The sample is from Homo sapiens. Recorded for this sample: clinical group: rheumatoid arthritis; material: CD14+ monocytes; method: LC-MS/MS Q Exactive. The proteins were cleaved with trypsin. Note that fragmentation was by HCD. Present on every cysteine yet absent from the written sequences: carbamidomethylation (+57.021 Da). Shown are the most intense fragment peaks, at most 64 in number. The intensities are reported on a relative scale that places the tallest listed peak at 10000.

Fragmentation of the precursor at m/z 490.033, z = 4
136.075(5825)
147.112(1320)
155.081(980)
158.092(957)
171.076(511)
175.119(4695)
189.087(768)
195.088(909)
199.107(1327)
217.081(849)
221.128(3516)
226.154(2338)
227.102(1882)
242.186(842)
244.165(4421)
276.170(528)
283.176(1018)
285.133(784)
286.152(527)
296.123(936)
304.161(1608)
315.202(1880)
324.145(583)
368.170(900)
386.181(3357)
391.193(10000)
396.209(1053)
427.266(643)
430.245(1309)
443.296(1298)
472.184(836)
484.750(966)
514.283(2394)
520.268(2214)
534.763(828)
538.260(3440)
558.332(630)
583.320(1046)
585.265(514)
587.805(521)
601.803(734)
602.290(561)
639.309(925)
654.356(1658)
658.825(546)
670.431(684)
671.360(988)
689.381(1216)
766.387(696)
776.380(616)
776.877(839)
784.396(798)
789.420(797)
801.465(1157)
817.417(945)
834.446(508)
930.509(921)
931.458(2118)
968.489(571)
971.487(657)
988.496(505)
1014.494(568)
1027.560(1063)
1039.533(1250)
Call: LKGPKFKMPEMNIKAPK
Posterior probability: 0.99
Modified residues: none
Elemental formula: C90H153N23O21S2
Monoisotopic mass: 1956.1053 Da
Protein match: Neuroblast differentiation-associated protein AHNAK (AHNAK, Q09666)
Observed mass: 1956.103 Da
Residues the ladder does not order: L1-K2, G3-M8, M11-I13
Interpreted peaks: 244.165 [y2] | 514.283 [y9^2] | 226.154 [y2-18] | 315.202 [y3] | 147.112 [y1] | 443.296 [y4] | 801.465 [y7] | 1027.560 [y9] | 930.509 [y8] | 242.186 [b2]